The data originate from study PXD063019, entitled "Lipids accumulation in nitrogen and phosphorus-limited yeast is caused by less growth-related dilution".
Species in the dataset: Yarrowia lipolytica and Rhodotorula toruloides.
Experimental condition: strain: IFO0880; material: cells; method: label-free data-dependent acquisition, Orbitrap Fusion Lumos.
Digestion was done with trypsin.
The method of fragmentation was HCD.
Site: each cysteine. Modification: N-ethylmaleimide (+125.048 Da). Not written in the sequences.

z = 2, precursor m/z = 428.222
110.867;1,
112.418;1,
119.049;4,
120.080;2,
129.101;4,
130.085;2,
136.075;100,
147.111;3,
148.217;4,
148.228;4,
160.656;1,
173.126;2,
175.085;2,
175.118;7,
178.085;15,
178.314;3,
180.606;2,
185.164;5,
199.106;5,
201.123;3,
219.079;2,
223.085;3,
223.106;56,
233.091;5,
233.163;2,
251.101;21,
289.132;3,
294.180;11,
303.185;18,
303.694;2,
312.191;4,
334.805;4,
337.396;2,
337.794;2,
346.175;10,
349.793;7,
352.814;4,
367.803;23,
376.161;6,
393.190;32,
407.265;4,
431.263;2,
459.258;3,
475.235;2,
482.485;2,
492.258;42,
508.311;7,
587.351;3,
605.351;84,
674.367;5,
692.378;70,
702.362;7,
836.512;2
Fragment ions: 175.118 -> y1, 393.190 -> y3, 492.258 -> y4, 692.378 -> y6, 251.101 -> b2, 289.132 -> y2-NH3, 376.161 -> y3-NH3, 475.235 -> y4-NH3, 674.367 -> y6-H2O, 233.091 -> b2-H2O, 346.175 -> b3-H2O, 223.106 -> a2, 173.126 -> internal SL-CO, 201.123 -> internal SL, 219.079 -> internal SM, 136.075 -> immonium Y
Candidates:
#1 YSLVSMR (confidence 0.99)
PTMs: none
Formula: C37H62N10O11S
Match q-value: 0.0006
Order not fixed by the main ion series: S5-M6